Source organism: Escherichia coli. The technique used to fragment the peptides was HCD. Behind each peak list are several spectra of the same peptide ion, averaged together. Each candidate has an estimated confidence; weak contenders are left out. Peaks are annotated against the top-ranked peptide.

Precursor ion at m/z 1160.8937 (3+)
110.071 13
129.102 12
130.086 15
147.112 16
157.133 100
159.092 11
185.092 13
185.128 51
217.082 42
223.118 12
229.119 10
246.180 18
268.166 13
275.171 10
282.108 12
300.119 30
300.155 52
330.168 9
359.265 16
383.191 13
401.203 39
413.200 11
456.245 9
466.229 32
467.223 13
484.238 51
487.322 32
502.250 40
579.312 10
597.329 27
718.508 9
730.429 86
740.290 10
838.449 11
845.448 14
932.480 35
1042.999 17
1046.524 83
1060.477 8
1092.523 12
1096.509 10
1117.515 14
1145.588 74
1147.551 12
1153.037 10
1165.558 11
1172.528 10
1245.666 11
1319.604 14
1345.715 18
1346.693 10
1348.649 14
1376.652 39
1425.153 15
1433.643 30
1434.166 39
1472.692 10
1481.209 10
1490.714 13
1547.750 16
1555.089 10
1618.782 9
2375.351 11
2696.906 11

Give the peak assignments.
110.071: H immonium, 129.102: y1-H2O, 130.086: y1-NH3, 147.112: y1, 157.133: a2, 159.092: W immonium, 185.128: b2, 217.082: DT internal, 229.119: LD internal, 246.180: y2, 300.155: b3, 330.168: LDT internal, 359.265: y3, 383.191: b4-H2O, 401.203: b4, 484.238: b5-H2O, 487.322: y4, 502.250: b5, 597.329: b6-H2O, 730.429: y6, 845.448: y7, 932.480: y8, 1042.999: y20 2+, 1046.524: y9, 1092.523: y21 2+, 1117.515: b11-NH3, 1145.588: y10, 1165.558: y22-NH3 2+, 1319.604: y24 2+, 1345.715: y12, 1376.652: y26 2+, 1425.153: y27-NH3 2+, 1433.643: y27 2+, 1434.166: y27 2+ iso1, 1481.209: y28-H2O 2+, 1547.750: y14, 1618.782: y15

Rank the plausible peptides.
ALDTTLNGGYQYVHNGGTASDTVVNSDGWQIVK 99%

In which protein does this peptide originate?
Antigen 43 (flu, P39180), residues 247 to 279.